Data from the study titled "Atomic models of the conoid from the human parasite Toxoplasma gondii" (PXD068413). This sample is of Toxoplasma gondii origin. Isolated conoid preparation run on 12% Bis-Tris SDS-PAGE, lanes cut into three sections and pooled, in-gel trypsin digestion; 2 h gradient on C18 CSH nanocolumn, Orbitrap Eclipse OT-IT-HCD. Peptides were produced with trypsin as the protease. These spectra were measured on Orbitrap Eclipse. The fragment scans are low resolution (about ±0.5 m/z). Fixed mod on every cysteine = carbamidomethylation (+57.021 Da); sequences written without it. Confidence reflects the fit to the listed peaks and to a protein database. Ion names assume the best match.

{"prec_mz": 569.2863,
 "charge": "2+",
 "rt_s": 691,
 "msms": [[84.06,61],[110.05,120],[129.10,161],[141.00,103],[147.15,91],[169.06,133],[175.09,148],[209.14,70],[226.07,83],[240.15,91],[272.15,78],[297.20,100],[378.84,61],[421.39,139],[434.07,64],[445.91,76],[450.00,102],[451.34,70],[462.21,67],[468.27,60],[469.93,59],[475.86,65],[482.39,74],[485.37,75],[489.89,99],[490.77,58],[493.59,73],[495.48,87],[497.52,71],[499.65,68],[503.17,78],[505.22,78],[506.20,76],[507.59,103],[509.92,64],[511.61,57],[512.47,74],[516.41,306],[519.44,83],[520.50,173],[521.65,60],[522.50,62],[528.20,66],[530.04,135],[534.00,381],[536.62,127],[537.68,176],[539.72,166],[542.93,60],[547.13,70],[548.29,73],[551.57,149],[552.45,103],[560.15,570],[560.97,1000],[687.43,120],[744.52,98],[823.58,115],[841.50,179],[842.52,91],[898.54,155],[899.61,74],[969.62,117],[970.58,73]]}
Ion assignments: 147.15 y1 +K | 687.43 y8 | 744.52 y9 +G | 841.50 y10 +P | 421.39 y10²⁺ | 898.54 y11 +G | 450.00 y11²⁺ | 969.62 y12 +A | 485.37 y12²⁺ | 534.00 y13²⁺ +P | 169.06 b2 +AP | 240.15 b3 +A | 297.20 b4 +G | 451.34 b6 +PG | 548.29 b7 +P | 129.10 y1-H2O | 516.41 y6-NH3 | 823.58 y10-H2O | 560.15 p-H2O²⁺ | 842.52 y10 M+1 | 899.61 y11 M+1 | 970.58 y12 M+1
Sequence: APAGPGPGSNGGAK [0.99]
Elemental formula: C47H76N16O17 | Calculated mass: 1136.5574 Da | Error: +0.5 ppm | Matched intensity: 42% | Cleavages seen: 8 of 13 | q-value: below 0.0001 | Source protein: Mitochondrial carrier superfamily protein (TGME49_293350, A0A125YWM7) | Observed mass: 1136.558 Da